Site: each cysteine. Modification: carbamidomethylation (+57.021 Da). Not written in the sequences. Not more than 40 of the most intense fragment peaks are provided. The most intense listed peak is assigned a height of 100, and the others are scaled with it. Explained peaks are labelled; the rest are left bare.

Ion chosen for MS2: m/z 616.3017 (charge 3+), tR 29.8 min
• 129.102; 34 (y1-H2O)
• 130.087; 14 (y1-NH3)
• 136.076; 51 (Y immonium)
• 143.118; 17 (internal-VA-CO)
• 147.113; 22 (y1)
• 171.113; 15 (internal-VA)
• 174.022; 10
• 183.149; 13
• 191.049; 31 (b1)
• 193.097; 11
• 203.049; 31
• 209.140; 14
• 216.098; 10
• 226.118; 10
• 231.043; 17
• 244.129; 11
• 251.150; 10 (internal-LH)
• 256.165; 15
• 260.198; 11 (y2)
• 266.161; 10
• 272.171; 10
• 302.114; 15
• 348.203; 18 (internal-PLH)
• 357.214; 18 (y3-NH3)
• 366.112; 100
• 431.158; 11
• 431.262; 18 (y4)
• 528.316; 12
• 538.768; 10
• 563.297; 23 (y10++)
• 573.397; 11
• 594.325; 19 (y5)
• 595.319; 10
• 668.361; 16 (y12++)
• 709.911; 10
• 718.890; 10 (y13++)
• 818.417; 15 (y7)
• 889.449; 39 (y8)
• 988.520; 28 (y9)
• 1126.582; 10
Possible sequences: {"(+43.01)-M(+15.99)GYTPLHVASHYGNIK": 0.99}
Molecular formula: C82H123N23O24S
Theoretical neutral mass: 1845.8832 Da
Precursor error: +0.0 ppm
Cleavages seen: 11 of 15
Source protein: Ankyrin-1 (ANK1, P16157)
Protein positions: 700-715
Organism: Homo sapiens
Measured neutral mass: 1845.883 Da

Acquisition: The sample material stems from Homo sapiens. The sample: material: lung tissue; clinical group: adjacent non-tumor lung; method: label-free LC-MS/MS, Q Exactive, basic reversed-phase fractionation; fraction: bRPLC fraction 09. Cleaved with trypsin. Acquired with HCD fragmentation.